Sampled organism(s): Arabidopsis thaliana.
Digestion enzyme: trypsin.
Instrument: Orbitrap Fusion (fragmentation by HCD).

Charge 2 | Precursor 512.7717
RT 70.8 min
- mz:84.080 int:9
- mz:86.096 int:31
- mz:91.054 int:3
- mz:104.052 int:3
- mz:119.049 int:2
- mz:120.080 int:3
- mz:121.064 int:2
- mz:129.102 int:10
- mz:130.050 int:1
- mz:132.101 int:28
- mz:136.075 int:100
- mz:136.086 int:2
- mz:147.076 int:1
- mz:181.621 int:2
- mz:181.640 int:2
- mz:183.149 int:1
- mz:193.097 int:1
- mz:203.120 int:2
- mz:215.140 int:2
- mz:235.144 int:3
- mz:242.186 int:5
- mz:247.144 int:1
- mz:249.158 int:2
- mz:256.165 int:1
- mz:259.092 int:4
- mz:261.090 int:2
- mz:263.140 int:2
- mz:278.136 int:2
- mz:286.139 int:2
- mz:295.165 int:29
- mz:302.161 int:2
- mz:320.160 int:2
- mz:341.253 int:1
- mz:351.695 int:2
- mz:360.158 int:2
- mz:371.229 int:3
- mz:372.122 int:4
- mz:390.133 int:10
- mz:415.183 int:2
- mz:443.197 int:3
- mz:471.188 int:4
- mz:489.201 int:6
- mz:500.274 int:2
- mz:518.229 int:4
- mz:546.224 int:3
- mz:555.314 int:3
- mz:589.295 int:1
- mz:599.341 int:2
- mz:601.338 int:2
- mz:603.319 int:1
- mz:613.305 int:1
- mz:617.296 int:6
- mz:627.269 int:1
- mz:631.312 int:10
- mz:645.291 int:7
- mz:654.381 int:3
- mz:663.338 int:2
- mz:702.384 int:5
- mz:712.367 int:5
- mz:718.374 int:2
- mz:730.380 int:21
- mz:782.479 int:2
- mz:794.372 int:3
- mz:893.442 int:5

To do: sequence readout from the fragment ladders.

The uncharged mass of the precursor at m/z 512.7717 (2+) is 1023.529 Da.

b series (read from the N-terminus; start 1.007, a proton):
b2 242.186: +241.179 = a gap (could be K + L/I, in either order)
b3 371.229: +129.043 = E
b4 500.274: +129.045 = E
b5 631.312: +131.038 = M
b6 730.380: +99.068 = V
b7 893.442: +163.062 = Y
From the final b ion to the full peptide (MH+, water subtracted): 113.08 = L/I

The steps fix <241.179>EEMVYL, where a mass stands for residues that they leave open. Mass does not tell L from I, so L stands for either.

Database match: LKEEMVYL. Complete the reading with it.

241.179: LK, 241.179 by calculation
Peptide mass: 1023.531 Da (calculated).

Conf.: confident, 99%
Ions assigned: y1 = 132.101, y2 = 295.165, b2 = 242.186, b3 = 371.229, b4 = 500.274, b5 = 631.312, b6 = 730.380, b7 = 893.442, b5-H2O = 613.305, b6-H2O = 712.367, a5 = 603.319, a6 = 702.384, internal VY-CO = 235.144, internal EE = 259.092, internal EM = 261.090, internal VY = 263.140, internal EMV = 360.158, internal EEM-H2O = 372.122, internal EEM = 390.133, internal EEMV = 489.201, internal KEEM = 518.229, imm(K-NH3) = 84.080, imm(L/I) = 86.096, imm(M) = 104.052, imm(Y) = 136.075